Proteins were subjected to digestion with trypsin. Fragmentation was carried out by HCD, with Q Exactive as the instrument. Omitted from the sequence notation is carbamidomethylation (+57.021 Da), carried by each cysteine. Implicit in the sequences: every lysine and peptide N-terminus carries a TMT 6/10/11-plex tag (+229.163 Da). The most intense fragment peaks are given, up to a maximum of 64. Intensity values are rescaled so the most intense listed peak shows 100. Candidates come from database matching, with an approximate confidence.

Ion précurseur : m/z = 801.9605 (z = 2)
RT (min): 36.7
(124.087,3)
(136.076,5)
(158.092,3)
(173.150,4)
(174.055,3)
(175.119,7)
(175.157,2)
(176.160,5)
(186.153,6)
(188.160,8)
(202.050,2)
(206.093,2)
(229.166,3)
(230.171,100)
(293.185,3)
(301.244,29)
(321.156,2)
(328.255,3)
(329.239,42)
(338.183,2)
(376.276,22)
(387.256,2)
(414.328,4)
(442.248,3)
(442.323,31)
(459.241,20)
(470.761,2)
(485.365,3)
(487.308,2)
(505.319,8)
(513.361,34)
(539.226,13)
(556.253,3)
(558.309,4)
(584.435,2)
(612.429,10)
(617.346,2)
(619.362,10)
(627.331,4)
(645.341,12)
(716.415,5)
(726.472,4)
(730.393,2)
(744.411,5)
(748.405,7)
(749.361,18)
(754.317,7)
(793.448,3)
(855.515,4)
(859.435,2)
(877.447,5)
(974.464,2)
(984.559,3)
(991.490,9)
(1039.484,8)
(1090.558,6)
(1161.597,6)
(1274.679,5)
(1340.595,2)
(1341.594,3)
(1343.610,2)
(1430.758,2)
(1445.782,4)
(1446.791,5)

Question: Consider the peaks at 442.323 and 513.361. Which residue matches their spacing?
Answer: The interval measures 71.038 and matches alanine (A), residue mass 71.037.

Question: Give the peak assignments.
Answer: 230.171 -> whole tag; 301.244 -> a1; 329.239 -> b1; 376.276 -> y1; 414.328 -> a2; 442.323 -> b2; 485.365 -> a3; 487.308 -> y2-H2O; 505.319 -> y2; 513.361 -> b3; 584.435 -> a4; 612.429 -> b4; 619.362 -> y3; 726.472 -> b5; 730.393 -> y4-H2O; 748.405 -> y4; 793.448 -> prec-NH3²⁺; 855.515 -> b6; 859.435 -> y5-H2O; 877.447 -> y5; 974.464 -> y6-NH3; 984.559 -> b7; 991.490 -> y6; 1090.558 -> y7; 1161.597 -> y8; 1274.679 -> y9

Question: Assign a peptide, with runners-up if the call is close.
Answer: {"VLAVNQ[+0.9840]ENEK": "99%"}

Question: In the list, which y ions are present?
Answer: y1, y2, y3, y4, y5, y6, y7, y8 and y9.

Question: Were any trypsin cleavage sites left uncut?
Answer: Count: 0.

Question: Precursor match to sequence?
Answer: Compared with the calculated m/z (801.9588), the error amounts to +2.1 ppm.